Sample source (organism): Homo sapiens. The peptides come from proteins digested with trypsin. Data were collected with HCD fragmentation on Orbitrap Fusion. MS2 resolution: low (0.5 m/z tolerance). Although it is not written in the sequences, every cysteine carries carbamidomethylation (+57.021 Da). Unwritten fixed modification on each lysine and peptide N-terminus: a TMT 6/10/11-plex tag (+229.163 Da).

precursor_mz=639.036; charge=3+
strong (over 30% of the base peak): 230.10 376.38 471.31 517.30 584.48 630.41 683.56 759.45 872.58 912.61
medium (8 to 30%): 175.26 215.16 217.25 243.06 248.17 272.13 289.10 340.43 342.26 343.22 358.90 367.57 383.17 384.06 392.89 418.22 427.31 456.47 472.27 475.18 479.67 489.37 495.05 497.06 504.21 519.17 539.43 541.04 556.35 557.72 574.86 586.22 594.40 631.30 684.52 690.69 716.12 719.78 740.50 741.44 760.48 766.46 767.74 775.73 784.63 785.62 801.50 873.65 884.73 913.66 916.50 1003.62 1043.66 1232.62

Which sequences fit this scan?
IQIVTQMLELVENR
Confidence: high

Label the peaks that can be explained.
759.45 [y6], 584.48 [b3], 683.56 [b4], 872.58 [y7], 630.41 [y5], 912.61 [b6], 517.30 [y4], 471.31 [b2], 556.35 [a3], 1003.62 [y8], 913.66 [b6 isotope], 631.30 [y5 isotope], 175.26 [y1], 741.44 [y6-H2O], 1043.66 [b7], 1232.62 [y10], 289.10 [y2], 684.52 [b4 isotope], 740.50 [b11-H2O 2+], 472.27 [b2 isotope], 272.13 [y2-NH3], 418.22 [y3], 760.48 [y6 isotope], 873.65 [y7 isotope], 784.63 [b5]